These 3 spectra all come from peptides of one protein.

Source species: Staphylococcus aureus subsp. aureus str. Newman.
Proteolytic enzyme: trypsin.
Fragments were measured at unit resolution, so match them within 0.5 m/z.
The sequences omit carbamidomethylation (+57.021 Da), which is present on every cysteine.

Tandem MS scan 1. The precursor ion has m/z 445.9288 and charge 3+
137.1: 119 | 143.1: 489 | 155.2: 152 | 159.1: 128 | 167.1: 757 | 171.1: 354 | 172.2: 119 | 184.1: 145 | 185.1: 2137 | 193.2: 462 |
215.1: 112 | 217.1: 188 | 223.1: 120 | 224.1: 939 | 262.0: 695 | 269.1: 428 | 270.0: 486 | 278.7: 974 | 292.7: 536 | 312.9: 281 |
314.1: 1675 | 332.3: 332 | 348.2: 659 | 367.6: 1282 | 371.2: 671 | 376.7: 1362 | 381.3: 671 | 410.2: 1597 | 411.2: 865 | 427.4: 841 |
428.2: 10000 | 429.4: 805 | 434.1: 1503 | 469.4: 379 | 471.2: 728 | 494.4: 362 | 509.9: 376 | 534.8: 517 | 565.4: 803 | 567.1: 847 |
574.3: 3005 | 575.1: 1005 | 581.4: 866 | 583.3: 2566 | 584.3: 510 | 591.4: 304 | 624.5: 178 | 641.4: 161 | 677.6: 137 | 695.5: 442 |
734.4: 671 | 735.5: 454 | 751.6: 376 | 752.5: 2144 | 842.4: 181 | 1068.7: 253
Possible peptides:
1. GIENGIGNSILIK(+8.01): 0.99
Annotation: a2 = 143.1, y1 = 155.2, b2 = 171.1, b6++ = 292.7, y6++ = 348.2, y7++ = 376.7, y3 = 381.3, b10-H2O++ = 469.4, b5 = 471.2, y4 = 494.4, y10-H2O++ = 509.9, b11++ = 534.8, y11-H2O++ = 574.3, y5 = 581.4, y11++ = 583.3, b12++ = 591.4, b7 = 641.4, y6 = 695.5, y7 = 752.5, b9 = 842.4, b11 = 1068.7

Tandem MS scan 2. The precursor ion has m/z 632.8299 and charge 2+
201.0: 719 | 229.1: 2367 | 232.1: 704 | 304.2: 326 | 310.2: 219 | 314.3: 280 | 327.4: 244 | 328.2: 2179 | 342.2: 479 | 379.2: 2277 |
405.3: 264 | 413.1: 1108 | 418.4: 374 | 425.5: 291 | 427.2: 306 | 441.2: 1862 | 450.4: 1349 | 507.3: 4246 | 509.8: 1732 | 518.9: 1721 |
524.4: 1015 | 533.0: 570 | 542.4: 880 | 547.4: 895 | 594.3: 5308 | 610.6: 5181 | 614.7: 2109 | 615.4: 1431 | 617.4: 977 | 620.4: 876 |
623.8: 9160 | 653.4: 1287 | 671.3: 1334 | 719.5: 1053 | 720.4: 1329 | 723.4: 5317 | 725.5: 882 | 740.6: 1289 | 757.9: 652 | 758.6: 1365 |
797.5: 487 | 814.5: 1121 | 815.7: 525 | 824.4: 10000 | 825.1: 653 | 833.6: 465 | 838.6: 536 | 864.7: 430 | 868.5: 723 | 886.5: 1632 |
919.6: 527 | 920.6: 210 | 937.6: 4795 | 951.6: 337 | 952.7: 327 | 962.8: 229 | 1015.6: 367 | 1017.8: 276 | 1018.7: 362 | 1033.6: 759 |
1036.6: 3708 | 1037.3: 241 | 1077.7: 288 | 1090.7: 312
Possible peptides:
1. VEVLTESGAFGR: 0.99
Annotation: b2 = 229.1, y2 = 232.1, b3-H2O = 310.2, b3 = 328.2, y3 = 379.2, y8++ or a4 = 413.1, b4 = 441.2, y4 = 450.4, y5 = 507.3, y10-H2O++ = 509.8, y10++ = 518.9, b5-H2O = 524.4, b5 = 542.4, y6 = 594.3, prec-H2O++ = 623.8, b6-H2O = 653.4, b6 = 671.3, y7 = 723.4, b8-H2O = 797.5, y8 = 824.4, b9-H2O = 868.5, b9 = 886.5, y9-H2O = 919.6, y9-H2O iso1 = 920.6, y9 = 937.6, b10-H2O = 1015.6, y10-H2O = 1018.7, b10 = 1033.6, y10 = 1036.6, b11 = 1090.7

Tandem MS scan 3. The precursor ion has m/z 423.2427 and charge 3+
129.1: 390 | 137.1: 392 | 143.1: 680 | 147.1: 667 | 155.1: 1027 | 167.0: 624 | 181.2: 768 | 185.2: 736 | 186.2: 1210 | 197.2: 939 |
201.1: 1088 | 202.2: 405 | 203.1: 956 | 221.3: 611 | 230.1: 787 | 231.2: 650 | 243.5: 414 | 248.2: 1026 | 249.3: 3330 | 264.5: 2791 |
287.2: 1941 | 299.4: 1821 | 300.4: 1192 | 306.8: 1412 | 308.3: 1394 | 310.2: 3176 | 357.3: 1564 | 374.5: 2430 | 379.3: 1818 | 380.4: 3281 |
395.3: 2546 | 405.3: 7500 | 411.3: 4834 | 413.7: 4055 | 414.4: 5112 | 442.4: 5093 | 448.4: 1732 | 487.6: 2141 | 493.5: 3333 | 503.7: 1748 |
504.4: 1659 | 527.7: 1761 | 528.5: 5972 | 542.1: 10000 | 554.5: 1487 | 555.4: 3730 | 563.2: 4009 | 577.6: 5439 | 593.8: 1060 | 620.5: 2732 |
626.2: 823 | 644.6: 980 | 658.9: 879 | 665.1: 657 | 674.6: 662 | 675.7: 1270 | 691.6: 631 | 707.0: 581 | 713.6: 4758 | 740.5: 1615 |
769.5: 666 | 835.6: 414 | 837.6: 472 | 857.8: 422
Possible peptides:
1. AAADLLGQPLYK(+8.01): 0.99
Annotation: b2 = 143.1, y1 = 155.1, a3 = 186.2, b7++ = 306.8, y6++ = 357.3, y7++ = 413.7, b5 = 442.4, y4 = 528.5, b6 = 555.4, y10++ = 563.2, y6 = 713.6, b8 = 740.5, b9 = 837.6

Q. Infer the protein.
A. Enolase (eno, A6QF85).

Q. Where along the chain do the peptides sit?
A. VEVLTESGAFGR (23-34), AAADLLGQPLYK (123-134), GIENGIGNSILIK (331-343).

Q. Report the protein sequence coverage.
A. Of 434 residues, they cover 37 (9%).